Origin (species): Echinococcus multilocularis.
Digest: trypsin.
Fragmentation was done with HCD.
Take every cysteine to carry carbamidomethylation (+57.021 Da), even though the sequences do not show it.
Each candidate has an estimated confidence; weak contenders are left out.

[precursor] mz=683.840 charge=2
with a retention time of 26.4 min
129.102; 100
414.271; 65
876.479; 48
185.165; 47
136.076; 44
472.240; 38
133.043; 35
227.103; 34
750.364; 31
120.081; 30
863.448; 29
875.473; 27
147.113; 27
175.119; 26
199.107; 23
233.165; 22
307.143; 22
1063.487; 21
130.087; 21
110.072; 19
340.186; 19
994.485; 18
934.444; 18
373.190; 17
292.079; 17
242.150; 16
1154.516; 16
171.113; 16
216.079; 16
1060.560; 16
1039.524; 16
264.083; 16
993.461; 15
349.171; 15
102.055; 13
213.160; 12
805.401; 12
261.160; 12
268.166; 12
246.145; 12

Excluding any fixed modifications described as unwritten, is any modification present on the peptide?
Nope.

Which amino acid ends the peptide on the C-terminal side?
K, lysine.

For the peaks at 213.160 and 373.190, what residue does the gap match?
The gap equals 160.030 and corresponds to cysteine (C) with carbamidomethylation, which has a residue mass of 160.031.

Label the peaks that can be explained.
y1 147.11, y3 349.17, y7 750.36, y8 863.45, y9 994.49, y10 1154.52, b2 213.16, b3 373.19, y1-18 129.10, y1-17 130.09, a2 185.17, imm C(cam) 133.04

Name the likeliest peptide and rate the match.
LVCMITNSVSDK (confident, 99%)

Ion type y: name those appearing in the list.
y1, y3, y7, y8, y9 and y10.

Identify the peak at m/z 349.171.
Ion y3 is the peak at m/z 349.171: the last 3 residues (SDK), charge 1+.

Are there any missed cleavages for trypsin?
No missed sites.